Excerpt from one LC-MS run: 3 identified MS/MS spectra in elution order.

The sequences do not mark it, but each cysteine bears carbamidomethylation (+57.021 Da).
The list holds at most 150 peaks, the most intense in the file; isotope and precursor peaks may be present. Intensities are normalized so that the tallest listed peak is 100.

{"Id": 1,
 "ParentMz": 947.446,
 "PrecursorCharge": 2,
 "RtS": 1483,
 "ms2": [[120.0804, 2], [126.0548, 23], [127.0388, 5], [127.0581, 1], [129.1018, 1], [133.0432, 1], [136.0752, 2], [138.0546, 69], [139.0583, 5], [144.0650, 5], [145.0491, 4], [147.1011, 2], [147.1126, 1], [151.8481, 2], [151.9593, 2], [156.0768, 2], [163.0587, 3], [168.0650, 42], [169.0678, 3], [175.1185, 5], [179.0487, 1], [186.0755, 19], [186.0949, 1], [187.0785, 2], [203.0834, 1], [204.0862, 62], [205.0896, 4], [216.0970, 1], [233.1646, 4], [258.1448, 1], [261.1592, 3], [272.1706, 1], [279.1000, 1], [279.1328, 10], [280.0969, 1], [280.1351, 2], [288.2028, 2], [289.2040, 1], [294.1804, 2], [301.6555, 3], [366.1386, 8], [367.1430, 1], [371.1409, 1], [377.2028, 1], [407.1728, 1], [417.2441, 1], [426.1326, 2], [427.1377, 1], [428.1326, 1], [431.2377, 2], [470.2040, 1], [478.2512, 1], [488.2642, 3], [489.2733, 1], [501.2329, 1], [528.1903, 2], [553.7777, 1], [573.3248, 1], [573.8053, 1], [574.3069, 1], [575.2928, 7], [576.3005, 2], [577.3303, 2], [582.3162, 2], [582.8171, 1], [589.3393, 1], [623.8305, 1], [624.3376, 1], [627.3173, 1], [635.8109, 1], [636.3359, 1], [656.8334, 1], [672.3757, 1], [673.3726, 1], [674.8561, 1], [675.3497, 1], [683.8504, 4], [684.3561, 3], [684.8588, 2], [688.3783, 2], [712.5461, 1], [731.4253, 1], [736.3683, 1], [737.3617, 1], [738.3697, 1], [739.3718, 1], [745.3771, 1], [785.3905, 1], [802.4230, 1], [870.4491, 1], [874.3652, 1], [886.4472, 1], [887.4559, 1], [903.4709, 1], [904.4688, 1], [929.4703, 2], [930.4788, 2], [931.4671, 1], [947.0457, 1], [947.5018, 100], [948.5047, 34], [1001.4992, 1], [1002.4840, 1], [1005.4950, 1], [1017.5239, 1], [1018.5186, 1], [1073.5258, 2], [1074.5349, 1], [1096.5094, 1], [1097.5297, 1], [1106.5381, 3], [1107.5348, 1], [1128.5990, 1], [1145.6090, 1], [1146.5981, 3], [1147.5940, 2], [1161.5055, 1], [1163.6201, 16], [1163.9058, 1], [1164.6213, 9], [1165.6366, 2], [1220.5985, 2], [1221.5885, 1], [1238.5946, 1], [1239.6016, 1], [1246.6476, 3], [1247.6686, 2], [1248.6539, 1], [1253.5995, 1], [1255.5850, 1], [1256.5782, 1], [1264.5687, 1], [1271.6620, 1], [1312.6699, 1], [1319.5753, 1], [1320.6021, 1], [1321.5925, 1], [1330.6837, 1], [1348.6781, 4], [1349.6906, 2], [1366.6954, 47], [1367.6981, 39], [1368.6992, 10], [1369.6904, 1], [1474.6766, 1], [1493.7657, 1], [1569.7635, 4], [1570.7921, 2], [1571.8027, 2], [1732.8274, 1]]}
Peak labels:
m/z 147.1126: y1 +K
m/z 294.1804: y2 +F
m/z 431.2377: y3 +H
m/z 488.2642: y4 +G
m/z 575.2928: y5 +S
m/z 688.3783: y6 +I
m/z 802.4230: y7 +N
m/z 903.4709: y8 +T
m/z 261.1592: b2 +IF
m/z 589.3393: b5 +TNI
m/z 870.4491: b8 +SGH
m/z 1017.5239: b9 +F
m/z 129.1018: y1-H2O
m/z 785.3905: y7-NH3
m/z 886.4472: y8-NH3
m/z 233.1646: a2
m/z 138.0546: oxonium HexNAc fragment
m/z 144.0650: oxonium HexNAc fragment
m/z 168.0650: oxonium HexNAc-2H2O
m/z 186.0755: oxonium HexNAc-H2O
m/z 204.0862: oxonium HexNAc
m/z 366.1386: oxonium HexHexNAc
m/z 528.1903: oxonium Hex2HexNAc
m/z 582.3162: Y0++
m/z 683.8504: Y1++
m/z 1163.6201: Y0
m/z 1366.6954: Y1
m/z 1569.7635: Y2
m/z 216.0970: internal-TN
m/z 258.1448: internal-ISG
m/z 120.0804: imm F
m/z 139.0583: oxonium HexNAc fragment isotope
m/z 169.0678: oxonium HexNAc-2H2O isotope
m/z 187.0785: oxonium HexNAc-H2O isotope
m/z 205.0896: oxonium HexNAc isotope
m/z 367.1430: oxonium HexHexNAc isotope
m/z 576.3005: y5 isotope
m/z 582.8171: Y0++ isotope
m/z 684.3561: Y1++ isotope
m/z 684.8588: Y1++ 2nd isotope
m/z 887.4559: y8-NH3 isotope
m/z 904.4688: y8 isotope
m/z 1018.5186: b9 isotope
m/z 1164.6213: Y0 isotope
m/z 1367.6981: Y1 isotope
m/z 1368.6992: Y1 2nd isotope
Best match: IFTN[Glycan:HexNAc2Hex2]ISGHFK, probable
Chemical formula: C83H128N16O34
Protein's organism: Mus musculus
Neutral mass: 1892.877 Da

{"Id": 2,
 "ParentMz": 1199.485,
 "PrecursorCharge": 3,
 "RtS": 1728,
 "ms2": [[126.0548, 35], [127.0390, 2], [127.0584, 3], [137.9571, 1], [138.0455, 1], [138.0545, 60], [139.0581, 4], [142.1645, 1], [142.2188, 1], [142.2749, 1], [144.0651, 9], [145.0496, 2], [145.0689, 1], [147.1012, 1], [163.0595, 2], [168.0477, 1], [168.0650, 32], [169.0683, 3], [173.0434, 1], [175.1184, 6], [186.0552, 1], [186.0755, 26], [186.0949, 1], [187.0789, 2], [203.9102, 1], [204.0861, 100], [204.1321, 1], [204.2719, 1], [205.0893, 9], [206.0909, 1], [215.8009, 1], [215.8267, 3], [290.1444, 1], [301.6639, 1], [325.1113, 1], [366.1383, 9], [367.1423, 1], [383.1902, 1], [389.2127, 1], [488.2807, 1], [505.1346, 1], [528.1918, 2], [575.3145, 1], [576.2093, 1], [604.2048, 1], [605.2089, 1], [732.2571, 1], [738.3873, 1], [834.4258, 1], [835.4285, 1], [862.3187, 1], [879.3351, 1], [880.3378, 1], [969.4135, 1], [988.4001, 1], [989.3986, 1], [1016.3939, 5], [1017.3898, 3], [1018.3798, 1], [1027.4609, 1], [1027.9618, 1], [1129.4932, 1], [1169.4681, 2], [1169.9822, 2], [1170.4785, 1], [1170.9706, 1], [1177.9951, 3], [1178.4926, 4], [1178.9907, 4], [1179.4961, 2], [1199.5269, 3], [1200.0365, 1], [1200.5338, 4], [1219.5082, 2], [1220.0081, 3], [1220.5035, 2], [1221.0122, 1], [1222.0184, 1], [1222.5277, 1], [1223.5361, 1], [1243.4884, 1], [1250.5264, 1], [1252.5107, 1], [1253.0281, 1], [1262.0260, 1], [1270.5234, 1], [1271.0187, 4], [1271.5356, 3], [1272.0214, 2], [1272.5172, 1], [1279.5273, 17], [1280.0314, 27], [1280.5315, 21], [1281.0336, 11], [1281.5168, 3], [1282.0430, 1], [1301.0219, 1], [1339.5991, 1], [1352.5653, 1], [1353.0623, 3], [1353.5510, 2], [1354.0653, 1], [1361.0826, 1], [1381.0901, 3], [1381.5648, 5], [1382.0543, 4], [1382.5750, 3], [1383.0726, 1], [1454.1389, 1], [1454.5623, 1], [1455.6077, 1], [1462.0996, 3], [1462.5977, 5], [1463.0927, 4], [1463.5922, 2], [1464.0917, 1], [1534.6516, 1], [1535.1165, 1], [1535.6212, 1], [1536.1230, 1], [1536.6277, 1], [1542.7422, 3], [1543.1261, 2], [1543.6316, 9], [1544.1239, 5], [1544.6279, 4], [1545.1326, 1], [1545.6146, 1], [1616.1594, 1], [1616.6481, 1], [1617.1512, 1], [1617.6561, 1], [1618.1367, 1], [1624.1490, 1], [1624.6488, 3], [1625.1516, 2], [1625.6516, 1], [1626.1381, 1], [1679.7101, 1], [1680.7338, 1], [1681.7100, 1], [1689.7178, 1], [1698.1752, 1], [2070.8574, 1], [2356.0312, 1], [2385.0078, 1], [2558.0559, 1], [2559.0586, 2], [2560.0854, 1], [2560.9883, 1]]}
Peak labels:
m/z 175.1184: y1 +R
m/z 389.2127: y3 +VD
m/z 575.3145: y5 +SV
m/z 604.2048: b5
m/z 879.3351: b7 +QF
m/z 1016.3939: b8 +H
m/z 576.2093: a5
m/z 988.4001: a8
m/z 138.0545: oxonium HexNAc fragment
m/z 144.0651: oxonium HexNAc fragment
m/z 168.0650: oxonium HexNAc-2H2O
m/z 186.0755: oxonium HexNAc-H2O
m/z 204.0861: oxonium HexNAc
m/z 366.1383: oxonium HexHexNAc
m/z 528.1918: oxonium Hex2HexNAc
m/z 1177.9951: Y0++
m/z 1279.5273: Y1++
m/z 1352.5653: Y1+Fuc++
m/z 1381.0901: Y2++
m/z 1462.0996: Y3++
m/z 1543.1261: Y4++
m/z 1624.1490: Y5++
m/z 2558.0559: Y1
m/z 139.0581: oxonium HexNAc fragment isotope
m/z 145.0689: oxonium HexNAc fragment isotope
m/z 169.0683: oxonium HexNAc-2H2O isotope
m/z 187.0789: oxonium HexNAc-H2O isotope
m/z 205.0893: oxonium HexNAc isotope
m/z 206.0909: oxonium HexNAc 2nd isotope
m/z 367.1423: oxonium HexHexNAc isotope
m/z 605.2089: b5 isotope
m/z 880.3378: b7 isotope
m/z 989.3986: a8 isotope
m/z 1017.3898: b8 isotope
m/z 1178.4926: Y0++ isotope
m/z 1178.9907: Y0++ 2nd isotope
m/z 1179.4961: Y0++ 3rd isotope
m/z 1280.0314: Y1++ isotope
m/z 1280.5315: Y1++ 2nd isotope
m/z 1281.0336: Y1++ 3rd isotope
m/z 1353.0623: Y1+Fuc++ isotope
m/z 1462.5977: Y3++ isotope
m/z 1463.0927: Y3++ 2nd isotope
m/z 1463.5922: Y3++ 3rd isotope
m/z 1624.6488: Y5++ isotope
m/z 1625.1516: Y5++ 2nd isotope
m/z 1625.6516: Y5++ 3rd isotope
m/z 2559.0586: Y1 isotope
Best match: DNCDVQFHPEN[Glycan:HexNAc3Hex3Fuc1]CTYSVVDR, probable
Chemical formula: C145H222N32O70S2
Protein's organism: Mus musculus
Neutral mass: 3595.433 Da

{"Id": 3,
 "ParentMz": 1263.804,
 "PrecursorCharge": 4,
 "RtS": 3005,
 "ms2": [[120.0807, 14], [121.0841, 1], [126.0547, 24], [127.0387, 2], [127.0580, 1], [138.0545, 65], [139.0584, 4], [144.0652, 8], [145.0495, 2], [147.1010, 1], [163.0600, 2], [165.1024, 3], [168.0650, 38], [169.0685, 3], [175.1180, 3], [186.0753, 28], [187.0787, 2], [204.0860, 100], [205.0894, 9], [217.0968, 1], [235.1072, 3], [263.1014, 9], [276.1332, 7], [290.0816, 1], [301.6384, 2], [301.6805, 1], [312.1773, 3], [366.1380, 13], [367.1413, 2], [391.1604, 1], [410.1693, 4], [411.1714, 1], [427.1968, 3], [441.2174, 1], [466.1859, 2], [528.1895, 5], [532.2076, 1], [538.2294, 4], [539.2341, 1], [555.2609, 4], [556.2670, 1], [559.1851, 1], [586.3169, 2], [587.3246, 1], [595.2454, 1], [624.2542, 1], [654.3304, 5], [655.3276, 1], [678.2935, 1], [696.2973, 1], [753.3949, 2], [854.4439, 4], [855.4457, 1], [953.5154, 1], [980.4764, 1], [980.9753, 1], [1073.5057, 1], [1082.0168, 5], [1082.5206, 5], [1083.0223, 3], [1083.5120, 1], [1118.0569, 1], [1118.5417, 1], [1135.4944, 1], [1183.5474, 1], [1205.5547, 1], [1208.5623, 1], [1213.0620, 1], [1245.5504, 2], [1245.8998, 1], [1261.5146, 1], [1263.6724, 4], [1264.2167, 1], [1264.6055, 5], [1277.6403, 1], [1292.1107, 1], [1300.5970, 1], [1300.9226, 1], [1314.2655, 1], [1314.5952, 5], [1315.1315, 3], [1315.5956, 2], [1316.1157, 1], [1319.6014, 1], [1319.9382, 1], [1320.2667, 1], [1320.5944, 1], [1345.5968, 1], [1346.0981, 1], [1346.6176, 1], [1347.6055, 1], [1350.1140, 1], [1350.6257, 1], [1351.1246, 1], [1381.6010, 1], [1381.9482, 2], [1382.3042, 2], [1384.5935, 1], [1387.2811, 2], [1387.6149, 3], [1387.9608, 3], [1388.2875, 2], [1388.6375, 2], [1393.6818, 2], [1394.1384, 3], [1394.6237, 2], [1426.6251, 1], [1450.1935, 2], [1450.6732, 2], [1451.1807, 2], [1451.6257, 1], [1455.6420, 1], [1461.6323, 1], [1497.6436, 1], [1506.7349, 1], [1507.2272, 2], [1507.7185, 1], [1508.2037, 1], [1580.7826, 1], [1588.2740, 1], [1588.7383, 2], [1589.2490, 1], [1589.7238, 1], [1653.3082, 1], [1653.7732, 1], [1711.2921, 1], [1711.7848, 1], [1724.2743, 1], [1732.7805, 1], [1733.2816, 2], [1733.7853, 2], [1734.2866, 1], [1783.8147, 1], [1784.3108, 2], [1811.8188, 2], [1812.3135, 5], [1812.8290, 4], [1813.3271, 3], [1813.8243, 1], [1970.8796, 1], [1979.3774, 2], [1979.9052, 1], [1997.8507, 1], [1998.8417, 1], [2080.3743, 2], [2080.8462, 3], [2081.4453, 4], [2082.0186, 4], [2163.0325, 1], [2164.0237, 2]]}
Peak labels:
m/z 175.1180: y1 +R
m/z 312.1773: y2 +H
m/z 555.2609: y4 +NE
m/z 654.3304: y5 +V
m/z 753.3949: y6 +V
m/z 854.4439: y7 +T
m/z 953.5154: y8 +V
m/z 1506.7349: y12
m/z 980.4764: y17++
m/z 263.1014: b2 +FD
m/z 410.1693: b3 +F
m/z 538.2294: b4 +Q
m/z 595.2454: b5 +G
m/z 1261.5146: b10
m/z 1461.6323: b12 +LS
m/z 1997.8507: b17
m/z 235.1072: a2
m/z 138.0545: oxonium HexNAc fragment
m/z 144.0652: oxonium HexNAc fragment
m/z 168.0650: oxonium HexNAc-2H2O
m/z 186.0753: oxonium HexNAc-H2O
m/z 204.0860: oxonium HexNAc
m/z 366.1380: oxonium HexHexNAc
m/z 528.1895: oxonium Hex2HexNAc
m/z 1319.6014: Y0+++
m/z 1387.2811: Y1+++
m/z 276.1332: internal-FQ
m/z 290.0816: internal-CE
m/z 391.1604: internal-DFQ
m/z 466.1859: internal-APCH
m/z 120.0807: imm F
m/z 121.0841: imm F isotope
m/z 139.0584: oxonium HexNAc fragment isotope
m/z 169.0685: oxonium HexNAc-2H2O isotope
m/z 187.0787: oxonium HexNAc-H2O isotope
m/z 205.0894: oxonium HexNAc isotope
m/z 367.1413: oxonium HexHexNAc isotope
m/z 411.1714: b3 isotope
m/z 539.2341: b4 isotope
m/z 556.2670: y4 isotope
m/z 655.3276: y5 isotope
m/z 855.4457: y7 isotope
m/z 980.9753: y17++ isotope
m/z 1319.9382: Y0+++ isotope
m/z 1320.2667: Y0+++ 2nd isotope
m/z 1320.5944: Y0+++ 3rd isotope
m/z 1387.6149: Y1+++ isotope
m/z 1387.9608: Y1+++ 2nd isotope
m/z 1388.2875: Y1+++ 3rd isotope
m/z 1998.8417: b17 isotope
Best match: FDFQGTCEYLLSAPCHAPPTGTEYFN[Glycan:HexNAc3Hex3]VTVVNEHR, probable
Chemical formula: C218H323N49O85S2
Protein's organism: Mus musculus
Neutral mass: 5051.187 Da

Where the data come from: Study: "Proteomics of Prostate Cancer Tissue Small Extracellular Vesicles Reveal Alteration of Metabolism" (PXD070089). Sample: Mus musculus. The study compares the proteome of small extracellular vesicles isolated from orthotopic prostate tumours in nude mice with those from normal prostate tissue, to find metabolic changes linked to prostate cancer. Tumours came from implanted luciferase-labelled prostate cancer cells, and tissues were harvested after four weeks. The enzyme used for digestion was trypsin. The measurements used Q Exactive HF as the mass spectrometer and HCD for fragmentation.